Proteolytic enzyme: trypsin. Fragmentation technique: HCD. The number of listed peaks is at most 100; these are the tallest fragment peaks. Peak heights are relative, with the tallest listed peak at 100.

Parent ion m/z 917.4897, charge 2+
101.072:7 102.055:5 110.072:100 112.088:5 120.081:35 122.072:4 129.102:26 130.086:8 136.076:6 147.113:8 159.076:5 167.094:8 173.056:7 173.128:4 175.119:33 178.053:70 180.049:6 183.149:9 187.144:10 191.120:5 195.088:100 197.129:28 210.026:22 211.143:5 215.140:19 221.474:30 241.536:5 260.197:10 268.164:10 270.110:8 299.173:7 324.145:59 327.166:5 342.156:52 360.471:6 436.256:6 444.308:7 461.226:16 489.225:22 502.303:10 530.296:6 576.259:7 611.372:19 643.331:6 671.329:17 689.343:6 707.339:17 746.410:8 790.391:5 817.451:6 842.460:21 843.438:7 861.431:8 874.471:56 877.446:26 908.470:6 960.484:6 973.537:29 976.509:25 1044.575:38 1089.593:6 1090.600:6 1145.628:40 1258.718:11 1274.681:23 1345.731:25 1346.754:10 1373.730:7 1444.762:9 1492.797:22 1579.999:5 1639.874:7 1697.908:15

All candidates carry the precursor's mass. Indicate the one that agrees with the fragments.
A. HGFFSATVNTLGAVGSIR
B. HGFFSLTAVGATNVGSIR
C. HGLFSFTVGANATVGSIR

Option B.

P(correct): 90%
Interpreted peaks:
- y1, 175.119
- y7, 746.410
- y8, 817.451
- y9, 874.471
- y10, 973.537
- y11, 1044.575
- y12, 1145.628
- y13, 1258.718
- y14, 1345.731
- y15, 1492.797
- y16, 1639.874
- b2, 195.088
- b3, 342.156
- b4, 489.225
- b5, 576.259
- b6, 689.343
- b7, 790.391
- b8, 861.431
- b9, 960.484
- b3-H2O, 324.145
- b6-H2O, 671.329
- b13-H2O++, 643.331
- a2, 167.094
- a4, 461.226
- parent-H2O++, 908.470
- int. LT-CO, 187.144
- int. LT-H2O, 197.129
- int. LT, 215.140
- int. AVGA, 299.173
- H immonium, 110.072
- R-NH3 immonium, 112.088
- F immonium, 120.081